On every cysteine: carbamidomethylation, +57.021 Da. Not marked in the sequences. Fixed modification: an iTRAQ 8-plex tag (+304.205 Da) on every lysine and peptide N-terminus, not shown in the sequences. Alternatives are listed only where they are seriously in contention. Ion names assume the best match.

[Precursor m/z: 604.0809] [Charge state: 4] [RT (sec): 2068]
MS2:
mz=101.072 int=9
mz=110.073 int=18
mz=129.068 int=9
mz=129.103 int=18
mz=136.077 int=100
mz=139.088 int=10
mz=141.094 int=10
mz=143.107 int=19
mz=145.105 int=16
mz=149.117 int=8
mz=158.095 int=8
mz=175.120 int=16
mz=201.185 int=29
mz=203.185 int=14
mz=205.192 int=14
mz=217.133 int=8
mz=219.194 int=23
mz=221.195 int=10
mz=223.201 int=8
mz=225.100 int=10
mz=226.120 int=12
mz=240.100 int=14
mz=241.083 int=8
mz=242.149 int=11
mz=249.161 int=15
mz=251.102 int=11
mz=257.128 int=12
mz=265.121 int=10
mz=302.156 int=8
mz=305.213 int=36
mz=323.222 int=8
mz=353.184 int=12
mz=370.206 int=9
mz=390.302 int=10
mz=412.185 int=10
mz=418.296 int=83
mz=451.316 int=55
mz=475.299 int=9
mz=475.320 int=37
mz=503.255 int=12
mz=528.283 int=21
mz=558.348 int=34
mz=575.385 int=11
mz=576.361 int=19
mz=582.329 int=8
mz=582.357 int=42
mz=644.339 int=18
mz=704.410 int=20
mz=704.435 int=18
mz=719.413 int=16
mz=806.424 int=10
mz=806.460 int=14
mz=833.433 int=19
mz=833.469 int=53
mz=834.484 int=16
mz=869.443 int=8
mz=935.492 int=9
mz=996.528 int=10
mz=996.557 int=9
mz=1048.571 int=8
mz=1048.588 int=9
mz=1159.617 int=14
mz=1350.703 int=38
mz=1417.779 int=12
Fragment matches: 101.072 (imm(Q)), 110.073 (imm(H)), 136.077 (imm(Y)), 225.100 (internal SH), 242.149 (internal LQ), 305.213 (cleaved tag), 370.206 (internal LQQ), 390.302 (a1), 418.296 (b1), 451.316 (y1), 475.320 (b2), 558.348 (b3-H2O), 576.361 (b3), 582.357 (y2), 644.339 (y8-NH3++), 704.435 (b4), 719.413 (y3), 806.460 (y4), 833.469 (b5), 935.492 (y5), 996.528 (b6), 1048.571 (y6), 1159.617 (y7-NH3), 1417.779 (y9)
Top hit: LGTQEYLQQLESHMK
Confidence: 99%
Precursor error: +0.5 ppm | Intensity explained: 55% | Cleavages seen: 12 of 14 | Source protein: Enhancer of mRNA-decapping protein 4 (EDC4, A0ABI7W8D3) | Protein's organism: Felis catus | Precursor neutral mass: 2412.294 Da

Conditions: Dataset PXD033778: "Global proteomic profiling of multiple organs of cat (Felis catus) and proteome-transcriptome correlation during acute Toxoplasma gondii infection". The sample under study is from Felis catus. Recorded for this sample: time: 7 days post-infection. Protein cleavage by trypsin. Note that the instrument was TripleTOF 5600.